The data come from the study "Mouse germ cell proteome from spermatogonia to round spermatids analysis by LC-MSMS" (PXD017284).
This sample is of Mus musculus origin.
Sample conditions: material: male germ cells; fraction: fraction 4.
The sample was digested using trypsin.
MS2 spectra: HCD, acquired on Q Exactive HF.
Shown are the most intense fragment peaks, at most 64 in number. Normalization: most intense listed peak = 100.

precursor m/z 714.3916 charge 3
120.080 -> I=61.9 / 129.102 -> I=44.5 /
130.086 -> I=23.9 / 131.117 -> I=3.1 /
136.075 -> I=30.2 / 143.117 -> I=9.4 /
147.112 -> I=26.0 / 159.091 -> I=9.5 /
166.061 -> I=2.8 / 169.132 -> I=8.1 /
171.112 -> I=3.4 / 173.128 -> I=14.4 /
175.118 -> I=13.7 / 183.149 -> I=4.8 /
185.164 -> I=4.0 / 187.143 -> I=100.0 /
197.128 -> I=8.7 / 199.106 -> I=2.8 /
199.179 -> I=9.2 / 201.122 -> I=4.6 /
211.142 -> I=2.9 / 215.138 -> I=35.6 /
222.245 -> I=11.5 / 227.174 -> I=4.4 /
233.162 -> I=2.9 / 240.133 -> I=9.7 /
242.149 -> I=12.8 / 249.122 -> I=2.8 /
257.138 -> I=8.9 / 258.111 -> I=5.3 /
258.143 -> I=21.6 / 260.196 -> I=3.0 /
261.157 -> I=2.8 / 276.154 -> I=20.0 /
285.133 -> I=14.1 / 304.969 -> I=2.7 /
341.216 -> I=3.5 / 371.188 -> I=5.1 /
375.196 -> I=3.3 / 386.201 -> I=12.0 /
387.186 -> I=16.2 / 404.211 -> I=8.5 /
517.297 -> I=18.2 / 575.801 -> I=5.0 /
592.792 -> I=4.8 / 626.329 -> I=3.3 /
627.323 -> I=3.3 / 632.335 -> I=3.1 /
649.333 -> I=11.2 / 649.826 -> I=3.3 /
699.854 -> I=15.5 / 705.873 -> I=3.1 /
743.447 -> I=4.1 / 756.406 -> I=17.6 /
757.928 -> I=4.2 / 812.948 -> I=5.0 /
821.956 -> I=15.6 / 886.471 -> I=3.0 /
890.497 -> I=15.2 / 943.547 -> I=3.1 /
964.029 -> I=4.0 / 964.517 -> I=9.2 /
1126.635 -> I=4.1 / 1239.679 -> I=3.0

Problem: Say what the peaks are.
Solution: y1+ +K = 147.112; y2+ +E = 276.154; y3+ +Q = 404.211; y4+ +L = 517.297; y12++ = 757.928; y13++ +Q = 821.956; y14++ +H = 890.497; y15++ +F = 964.029; b2+ +TL = 215.138; b5+ +FHQ = 627.323; b10++ = 626.329; b11++ +F = 699.854; b12++ +L = 756.406; b13++ +I = 812.948; y1-H2O+ = 129.102; y1-NH3+ = 130.086; y2-H2O+ = 258.143; y3-H2O+ = 386.201; y3-NH3+ = 387.186; b2-H2O+ = 197.128; a2+ = 187.143; int. LI-CO = 199.179; int. LI = 227.174; int. LF-CO = 233.162; int. QL = 242.149; int. FH-CO = 257.138; int. LF = 261.157; int. FH = 285.133; int. LQE = 371.188; immonium F = 120.080

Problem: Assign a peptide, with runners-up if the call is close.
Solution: TLFHQLRPEEFLILQEK
P(correct): 0.99

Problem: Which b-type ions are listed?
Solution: b2, b5, b10, b11, b12 and b13.